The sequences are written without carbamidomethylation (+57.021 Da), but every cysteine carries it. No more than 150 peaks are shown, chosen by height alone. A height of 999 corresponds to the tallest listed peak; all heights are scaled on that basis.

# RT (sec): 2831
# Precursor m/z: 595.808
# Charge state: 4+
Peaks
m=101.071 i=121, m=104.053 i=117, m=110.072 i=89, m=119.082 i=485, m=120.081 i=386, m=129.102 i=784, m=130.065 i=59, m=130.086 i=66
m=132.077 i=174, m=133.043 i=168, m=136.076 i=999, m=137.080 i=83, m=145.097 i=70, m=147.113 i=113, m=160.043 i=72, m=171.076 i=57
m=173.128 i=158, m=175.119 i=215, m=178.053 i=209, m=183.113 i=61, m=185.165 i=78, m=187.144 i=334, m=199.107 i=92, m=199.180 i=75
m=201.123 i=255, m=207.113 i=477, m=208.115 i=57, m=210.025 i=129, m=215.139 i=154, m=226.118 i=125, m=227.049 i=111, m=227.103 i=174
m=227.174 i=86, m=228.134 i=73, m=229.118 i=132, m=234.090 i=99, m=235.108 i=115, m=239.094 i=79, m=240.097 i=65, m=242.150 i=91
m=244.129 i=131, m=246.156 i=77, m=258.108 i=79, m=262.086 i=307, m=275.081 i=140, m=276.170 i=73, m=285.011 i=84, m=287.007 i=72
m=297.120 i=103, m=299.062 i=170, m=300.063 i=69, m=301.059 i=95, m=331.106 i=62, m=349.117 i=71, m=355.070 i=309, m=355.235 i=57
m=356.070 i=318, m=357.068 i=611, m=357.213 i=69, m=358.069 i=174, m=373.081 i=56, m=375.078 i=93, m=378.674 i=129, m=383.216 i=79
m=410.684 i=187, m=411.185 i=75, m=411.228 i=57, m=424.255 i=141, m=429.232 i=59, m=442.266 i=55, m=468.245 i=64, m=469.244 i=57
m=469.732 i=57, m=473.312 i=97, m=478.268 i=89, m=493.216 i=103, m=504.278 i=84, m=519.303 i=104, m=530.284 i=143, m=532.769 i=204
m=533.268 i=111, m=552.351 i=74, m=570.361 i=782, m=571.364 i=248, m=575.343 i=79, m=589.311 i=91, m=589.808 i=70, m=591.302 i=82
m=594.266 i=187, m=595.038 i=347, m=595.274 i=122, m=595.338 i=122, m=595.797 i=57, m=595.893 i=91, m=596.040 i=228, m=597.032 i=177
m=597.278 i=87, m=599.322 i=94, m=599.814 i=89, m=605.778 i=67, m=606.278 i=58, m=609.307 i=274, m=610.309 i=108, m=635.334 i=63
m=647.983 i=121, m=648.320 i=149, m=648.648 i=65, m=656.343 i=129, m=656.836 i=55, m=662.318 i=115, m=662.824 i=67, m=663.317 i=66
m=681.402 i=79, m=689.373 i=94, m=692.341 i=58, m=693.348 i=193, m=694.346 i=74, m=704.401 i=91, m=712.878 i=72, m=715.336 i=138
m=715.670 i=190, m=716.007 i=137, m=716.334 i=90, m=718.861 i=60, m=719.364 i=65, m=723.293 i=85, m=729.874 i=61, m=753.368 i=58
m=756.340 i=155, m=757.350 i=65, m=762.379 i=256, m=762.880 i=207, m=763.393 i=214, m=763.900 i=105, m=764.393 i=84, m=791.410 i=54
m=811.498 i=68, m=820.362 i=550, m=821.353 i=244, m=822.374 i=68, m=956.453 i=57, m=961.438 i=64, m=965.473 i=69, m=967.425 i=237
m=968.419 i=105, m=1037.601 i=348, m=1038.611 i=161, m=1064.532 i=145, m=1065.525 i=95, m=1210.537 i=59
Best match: KFTTMM(+15.99)VTLNCPELQPPTKK (near certain, 98%)
Mods: oxidation on M6
Chemical formula: C104H174N26O31S3
Calculated mass: 2379.2000 Da
Share of listed intensity explained: 26%
Species: Felis catus
Measured neutral mass: 2379.203 Da
Residues the ladder does not order: K1-F2, P12-E13, L14-Q15, P17-K19
What each peak is: imm Q (101.071), imm M (104.053), imm F (120.081), y1-H2O+ (129.102), y1-NH3+ (130.086), imm C(cam) (133.043), y1+ (147.113), b2+ (276.170), b6++ (378.674), PPTK internal (424.255), PELQ internal (468.245), b8-H2O++ (469.732), y4+ (473.312), b4+ (478.268), y9++ (519.303), y5-H2O+ (552.351), y5+ (570.361), y5+ iso1 (571.364), y15+++ (591.302), y10++ (599.322), b5+ (609.307), b5+ iso1 (610.309), y11++ (656.343), y6-NH3+ (681.402), b6-CH4SO+ (692.341), y12++ (712.878), b6+ (756.340), b6+ iso1 (757.350), y13++ (763.393), y13++ iso1 (763.900), b7-CH4SO+ (791.410), y7+ (811.498), b8+ (956.453), y9+ (1037.601), y9+ iso1 (1038.611)
Probably co-isolated: TCSLLDKFPETTGCR, charge 3, m/z 595.62; its peaks: y1+ (175.119), b2+ (262.086), b3+ (349.117), y4+ (493.216), y5+ (594.266), y7+ (820.362), b8+ (965.473), y8+ (967.425)

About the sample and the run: The sample was sourced from Felis catus. Kidney amyloid fibrils extracted by collagenase digestion, Tris-EDTA homogenisation and water extraction; urea/DTT solubilised, alkylated, trypsin digested, C18 cleanup; nanoLC C18 70 min gradient, Q Exactive positive mode, top-10 HCD DDA. The sample: strain: domestic short hair; material: kidney; health: AA amyloidosis with renal failure; setting: animal shelter. Digest: trypsin. Instrument: Q Exactive (fragmentation by HCD).